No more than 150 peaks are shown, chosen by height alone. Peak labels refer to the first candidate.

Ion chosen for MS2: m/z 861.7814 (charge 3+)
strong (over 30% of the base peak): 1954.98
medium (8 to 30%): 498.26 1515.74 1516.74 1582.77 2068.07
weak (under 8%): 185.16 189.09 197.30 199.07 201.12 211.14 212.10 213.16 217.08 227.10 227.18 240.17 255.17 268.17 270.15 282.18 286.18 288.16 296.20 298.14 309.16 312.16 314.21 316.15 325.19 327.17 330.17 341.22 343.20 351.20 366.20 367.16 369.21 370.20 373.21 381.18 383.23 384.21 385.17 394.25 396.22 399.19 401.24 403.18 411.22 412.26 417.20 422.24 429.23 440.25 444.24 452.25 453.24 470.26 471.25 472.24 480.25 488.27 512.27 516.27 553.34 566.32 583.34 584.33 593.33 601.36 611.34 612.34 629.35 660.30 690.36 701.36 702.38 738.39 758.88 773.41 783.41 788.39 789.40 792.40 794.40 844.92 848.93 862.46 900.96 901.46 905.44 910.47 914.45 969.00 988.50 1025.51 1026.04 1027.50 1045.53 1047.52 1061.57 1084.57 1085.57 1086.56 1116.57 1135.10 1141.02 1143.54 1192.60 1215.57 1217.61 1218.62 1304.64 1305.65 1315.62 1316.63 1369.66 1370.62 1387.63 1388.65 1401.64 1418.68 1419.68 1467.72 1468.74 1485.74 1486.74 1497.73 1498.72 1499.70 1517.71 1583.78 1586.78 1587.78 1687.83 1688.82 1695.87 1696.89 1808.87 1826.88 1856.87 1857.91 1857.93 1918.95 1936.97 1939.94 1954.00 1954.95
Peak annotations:
mz,ion
373.21,y3 +PEK
701.36,y6 +GRD
788.39,y7 +S
988.50,y9 +SI
1045.53,y10 +G
1116.57,y11 +A
1217.61,y12 +T
1304.64,y13 +S
1418.68,y14 +N
1515.74,y15 +P
1586.78,y16 +A
1687.83,y17 +T
900.96,y18++ +L
1857.93,y19 +G
1954.98,y20 +P
2068.07,y21 +I
201.12,b2 +SL
316.15,b3 +D
417.20,b4 +T
516.27,b5 +V
629.35,b6 +I
1497.73,y15-H2O
1498.72,y15-NH3
1936.97,y20-H2O
298.14,b3-H2O
399.19,b4-H2O
498.26,b5-H2O
611.34,b6-H2O
288.16,a3
488.27,a5
601.36,a6
185.16,int(VI-CO)
189.09,int(ST)
199.07,int(DT-H2O)
211.14,int(IP)
212.10,int(PN)
213.16,int(VI)
217.08,int(DT)
227.10,int(PE)
268.17,int(IPG)
270.15,int(TAP)
286.18,int(LTA)
296.20,int(TVI-H2O)
312.16,int(LDT-H2O)
314.21,int(TVI)
330.17,int(LDT)
343.20,int(GLTA)
369.21,int(PGLT)
383.23,int(LTAP)
429.23,int(LDTV)
440.25,int(PGLTA)
612.34,b6-H2O iso1
789.40,y7 iso1
1305.65,y13 iso1
1419.68,y14 iso1
1516.74,y15 iso1
1587.78,y16 iso1
Match: SLDTVIPGLTAPNSTAGSISGRDPEK
Estimated probability: 99%
Modifications: none
Molecular formula: C109H183N31O41
Calculated mass: 2582.3188 Da
Precursor error: +1.4 ppm
Intensity explained: 78%
Bonds covered: 19 of 25
From protein: Ammonium transporter (SMACR_02744, A0A8S9A388)
Protein's organism: Sordaria macrospora
Observed mass: 2582.322 Da

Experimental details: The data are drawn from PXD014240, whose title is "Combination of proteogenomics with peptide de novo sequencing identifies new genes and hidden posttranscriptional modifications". This one is from Sordaria macrospora. The protease here was trypsin.